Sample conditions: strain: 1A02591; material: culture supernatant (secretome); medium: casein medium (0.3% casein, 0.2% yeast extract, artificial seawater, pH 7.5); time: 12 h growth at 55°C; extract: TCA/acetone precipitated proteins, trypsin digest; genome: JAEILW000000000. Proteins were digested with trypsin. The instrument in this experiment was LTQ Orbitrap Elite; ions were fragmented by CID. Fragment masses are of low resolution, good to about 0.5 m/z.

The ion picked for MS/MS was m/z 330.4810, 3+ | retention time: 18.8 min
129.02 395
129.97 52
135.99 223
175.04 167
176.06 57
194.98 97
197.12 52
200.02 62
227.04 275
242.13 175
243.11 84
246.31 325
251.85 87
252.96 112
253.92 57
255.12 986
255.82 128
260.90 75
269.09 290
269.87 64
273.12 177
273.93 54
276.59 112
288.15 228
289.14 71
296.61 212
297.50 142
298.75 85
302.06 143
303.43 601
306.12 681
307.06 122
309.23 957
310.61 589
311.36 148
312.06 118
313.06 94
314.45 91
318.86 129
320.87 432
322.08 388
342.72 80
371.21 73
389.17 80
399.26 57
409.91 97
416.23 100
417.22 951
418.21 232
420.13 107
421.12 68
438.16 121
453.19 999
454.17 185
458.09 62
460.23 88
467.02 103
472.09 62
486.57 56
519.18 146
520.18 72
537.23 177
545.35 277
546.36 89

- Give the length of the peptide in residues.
  It contains 8 residues.

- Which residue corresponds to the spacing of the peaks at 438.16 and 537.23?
  The match is valine (V): gap 99.07, residue mass 99.07.

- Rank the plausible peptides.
  GNHEVM(ox)MR, probability 0.95

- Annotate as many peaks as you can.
  453.19 → y_3
309.23 → b_3
306.12 → y_2
269.09 → b_5^2
288.15 → y_2-18
454.17 → y_3 13C
537.23 → b_5
175.04 → y_1
519.18 → b_5-18
438.16 → b_4
276.59 → y_4^2
420.13 → b_4-18
409.91 → y_6^2
342.72 → b_6^2

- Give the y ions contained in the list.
  y1, y2, y3, y4 and y6.

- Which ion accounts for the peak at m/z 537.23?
  That's b_5 at m/z 537.23, in other words the first 5 residues (GNHEV), charge 1+.